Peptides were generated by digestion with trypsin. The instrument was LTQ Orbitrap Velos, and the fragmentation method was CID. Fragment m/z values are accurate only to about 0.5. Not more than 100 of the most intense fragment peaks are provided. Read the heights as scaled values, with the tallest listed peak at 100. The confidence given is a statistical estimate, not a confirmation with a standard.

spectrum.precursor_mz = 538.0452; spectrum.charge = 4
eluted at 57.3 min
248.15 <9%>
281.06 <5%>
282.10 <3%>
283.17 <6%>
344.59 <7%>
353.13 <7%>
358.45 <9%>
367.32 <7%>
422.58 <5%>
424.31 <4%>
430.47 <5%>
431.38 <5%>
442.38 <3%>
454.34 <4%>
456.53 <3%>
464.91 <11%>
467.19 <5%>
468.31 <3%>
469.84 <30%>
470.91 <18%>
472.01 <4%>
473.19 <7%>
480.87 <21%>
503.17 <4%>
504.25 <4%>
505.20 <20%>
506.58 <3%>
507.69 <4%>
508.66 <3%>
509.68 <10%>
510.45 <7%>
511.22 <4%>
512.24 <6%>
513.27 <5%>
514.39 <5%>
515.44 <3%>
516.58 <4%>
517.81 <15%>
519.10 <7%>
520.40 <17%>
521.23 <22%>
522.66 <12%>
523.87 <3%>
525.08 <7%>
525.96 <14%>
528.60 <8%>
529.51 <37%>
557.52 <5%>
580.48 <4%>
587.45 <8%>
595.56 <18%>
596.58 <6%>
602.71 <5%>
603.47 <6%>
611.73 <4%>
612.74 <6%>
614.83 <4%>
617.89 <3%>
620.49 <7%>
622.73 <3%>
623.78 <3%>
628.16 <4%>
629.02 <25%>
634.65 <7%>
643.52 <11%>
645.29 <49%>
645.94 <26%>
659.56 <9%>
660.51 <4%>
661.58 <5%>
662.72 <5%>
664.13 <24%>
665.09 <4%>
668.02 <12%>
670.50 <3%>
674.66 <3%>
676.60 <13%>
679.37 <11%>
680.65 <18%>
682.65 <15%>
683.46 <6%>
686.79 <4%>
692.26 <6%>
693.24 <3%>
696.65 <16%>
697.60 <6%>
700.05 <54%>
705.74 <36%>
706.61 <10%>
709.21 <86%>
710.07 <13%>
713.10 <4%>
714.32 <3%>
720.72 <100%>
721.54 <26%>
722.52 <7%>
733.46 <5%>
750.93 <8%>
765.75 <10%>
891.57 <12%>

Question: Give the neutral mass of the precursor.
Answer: Subtract 1.00728 from the m/z and multiply the result by 4: 2148.152 Da.

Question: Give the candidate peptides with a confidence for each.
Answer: {"NTM(+15.99)KELGAVDFLVKPLETK": "95%"}

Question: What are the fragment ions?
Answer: 248.15 (y2), 358.45 (y6(2+) or b6-H2O(2+)), 480.87 (b9(2+)), 587.45 (y5), 595.56 (y10(2+)), 645.29 (y11(2+)), 659.56 (b12-H2O(2+)), 679.37 (y18(3+)), 680.65 (y12(2+)), 700.05 (y13-H2O(2+)), 709.21 (y13(2+)), 733.46 (b6), 765.75 (y14(2+))

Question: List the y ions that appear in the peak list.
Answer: y2, y5, y10, y11, y12, y13, y14 and y18.

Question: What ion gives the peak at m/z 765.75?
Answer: It is y14(2+) at m/z 765.75: the last 14 residues (LGAVDFLVKPLETK), charge 2+.

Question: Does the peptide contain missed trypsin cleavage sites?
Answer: Yes, 1; the enzyme did not cut after K4.

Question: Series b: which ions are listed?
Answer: b6 and b9.